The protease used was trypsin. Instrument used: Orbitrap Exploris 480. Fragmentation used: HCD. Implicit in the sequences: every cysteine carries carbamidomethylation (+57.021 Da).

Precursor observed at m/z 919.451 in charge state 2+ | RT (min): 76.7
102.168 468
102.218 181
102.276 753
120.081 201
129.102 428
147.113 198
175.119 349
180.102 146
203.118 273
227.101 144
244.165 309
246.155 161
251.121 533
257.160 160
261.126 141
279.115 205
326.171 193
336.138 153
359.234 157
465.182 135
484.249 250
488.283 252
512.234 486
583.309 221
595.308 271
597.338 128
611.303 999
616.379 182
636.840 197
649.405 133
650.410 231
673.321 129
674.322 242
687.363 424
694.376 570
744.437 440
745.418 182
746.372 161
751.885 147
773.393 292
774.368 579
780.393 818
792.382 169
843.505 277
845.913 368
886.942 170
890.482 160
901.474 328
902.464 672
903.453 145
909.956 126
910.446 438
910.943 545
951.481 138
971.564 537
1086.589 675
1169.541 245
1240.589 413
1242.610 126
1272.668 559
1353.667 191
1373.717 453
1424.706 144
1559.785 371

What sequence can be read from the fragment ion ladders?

Neutral precursor mass: 1836.887 Da, from m/z 919.451 at charge 2+.

y series, C-terminal residue first, counted from water plus a proton (19.018):
y1 175.119: +156.101 = R
y2 246.155: +71.036 = A
y4 488.283: +242.128 = a mass that would fit E + L/I, or K + N
y5 616.379: +128.096 = K
y6 744.437: +128.058 = Q
y7 843.505: +99.068 = V
y8 971.564: +128.059 = Q
y9 1086.589: +115.025 = D
y10 1272.668: +186.079 = W
y11 1373.717: +101.049 = T
y 1559.785: +186.068 = a mass that would fit W, or A + D, or E + G
Taking the last y ion from MH+ leaves 278.11 = a mass that would fit D + Y, or F + M

For the b series, read from the N-terminus and start from a proton (1.007):
b2 279.115: +278.108 = a mass that would fit D + Y, or F + M
b3 336.138: +57.023 = G
b4 465.182: +129.044 = E

These singly charged ions give only part of the sequence: [gap 278.108]GETWDQVQK[gap 242.128]AR.

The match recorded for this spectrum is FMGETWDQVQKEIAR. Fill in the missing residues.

278.108 Da is FM, whose residues add up to 278.109.
242.128 Da is EI, whose residues add up to 242.127.
The whole peptide comes to 1836.883 Da, against 1836.887 measured.

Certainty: 0.99
Annotated peaks: 120.08 -> Imm-F, 175.12 -> y1, 246.16 -> y2, 251.12 -> a2, 257.16 -> int. QK, 279.12 -> b2, 336.14 -> b3, 465.18 -> b4, 488.28 -> y4, 616.38 -> y5, 636.84 -> y10^2, 687.36 -> y11^2, 744.44 -> y6, 751.89 -> y12^2, 780.39 -> y13^2, 843.51 -> y7, 845.91 -> y14^2, 910.45 -> parent-18^2, 910.94 -> parent-17^2, 971.56 -> y8, 1086.59 -> y9, 1272.67 -> y10, 1373.72 -> y11, 1559.79 -> y13